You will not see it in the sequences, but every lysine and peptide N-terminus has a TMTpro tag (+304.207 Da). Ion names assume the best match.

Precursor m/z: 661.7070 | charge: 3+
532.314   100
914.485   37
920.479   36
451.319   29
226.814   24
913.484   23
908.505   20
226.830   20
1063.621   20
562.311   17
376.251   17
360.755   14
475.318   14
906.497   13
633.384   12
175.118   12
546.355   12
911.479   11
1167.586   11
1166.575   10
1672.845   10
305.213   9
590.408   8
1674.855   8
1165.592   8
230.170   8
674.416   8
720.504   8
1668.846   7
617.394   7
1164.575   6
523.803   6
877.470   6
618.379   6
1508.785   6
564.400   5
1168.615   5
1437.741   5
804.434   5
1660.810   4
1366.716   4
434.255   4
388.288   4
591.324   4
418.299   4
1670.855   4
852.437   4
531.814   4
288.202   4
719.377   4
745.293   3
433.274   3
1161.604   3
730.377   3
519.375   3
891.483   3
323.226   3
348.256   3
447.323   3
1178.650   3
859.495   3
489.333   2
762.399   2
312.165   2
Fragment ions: 175.118 (y1); 305.213 (tag ion); 348.256 (a1); 360.755 (y3++); 376.251 (b1); 447.323 (a2); 475.318 (b2); 523.803 (y6-NH3++); 532.314 (y6++); 546.355 (b3); 617.394 (b4); 674.416 (b5); 719.377 (y10++); 720.504 (y3); 804.434 (y12++); 920.479 (b7); 1063.621 (y6); 1178.650 (y7); 1366.716 (y9); 1437.741 (y10); 1508.785 (y11)
Interpretation: AVAAGMN[Deamidated]PMDLKR, very high, 99%
Modifications: deamidation on N7 | Formula: C73[13C]14H149N19[15N]4O24S2 | Precursor mass error: +2.7 ppm | Measured neutral mass: 1982.099 Da | Stretches of unproven order: P8-D10, L11-K12

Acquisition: Protease used: trypsin. Instrument | Orbitrap Fusion Lumos.